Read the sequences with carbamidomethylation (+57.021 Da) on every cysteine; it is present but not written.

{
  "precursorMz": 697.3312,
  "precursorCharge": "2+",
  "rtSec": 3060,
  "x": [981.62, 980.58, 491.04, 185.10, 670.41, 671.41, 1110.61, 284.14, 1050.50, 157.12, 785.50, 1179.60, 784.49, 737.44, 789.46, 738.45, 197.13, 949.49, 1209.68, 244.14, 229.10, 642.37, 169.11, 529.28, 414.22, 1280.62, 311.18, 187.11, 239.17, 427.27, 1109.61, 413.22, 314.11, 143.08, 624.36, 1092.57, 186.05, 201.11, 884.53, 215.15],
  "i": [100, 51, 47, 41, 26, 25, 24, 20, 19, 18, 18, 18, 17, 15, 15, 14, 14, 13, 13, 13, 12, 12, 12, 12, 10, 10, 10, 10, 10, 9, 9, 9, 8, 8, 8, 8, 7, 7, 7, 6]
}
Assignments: y3 +CVK[Label:13C(6)15N(2)] = 414.22, y4 +D = 529.28, y5 +L = 642.37, y6 +F = 789.46, y7 +C = 949.49, y8 +T = 1050.50, y9 +E = 1179.60, y10 +T = 1280.62, b2 +LT = 215.15, b8 = 980.58, y5-18 = 624.36, b2-18 = 197.13, b4-18 = 427.27, a2 = 187.11
Sequence: LTETCFLDCVK[Label:13C(6)15N(2)]
Probability: 0.99
Mods: a heavy SILAC label on K11
From protein: Mitochondrial import inner membrane translocase subunit Tim9 (TIMM9, Q9Y5J7)
Location: 24-34
Taxon: Homo sapiens
Residues whose order the peaks leave open: C9-K11

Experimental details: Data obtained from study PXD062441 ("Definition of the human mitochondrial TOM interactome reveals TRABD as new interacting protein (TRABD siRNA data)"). This one is from Homo sapiens. Sample conditions: strain: HEK293 Flp-In T-REx; material: whole cell lysate; medium: SILAC DMEM high glucose with 10% dialyzed FBS; time: 72 h after siRNA transfection; silac mix: TRABD siRNA versus non-targeting siRNA. Proteolytic enzyme: trypsin. MS/MS on Orbitrap Ascend, fragmentation by HCD. Expect fragment mass errors of up to 0.5 m/z.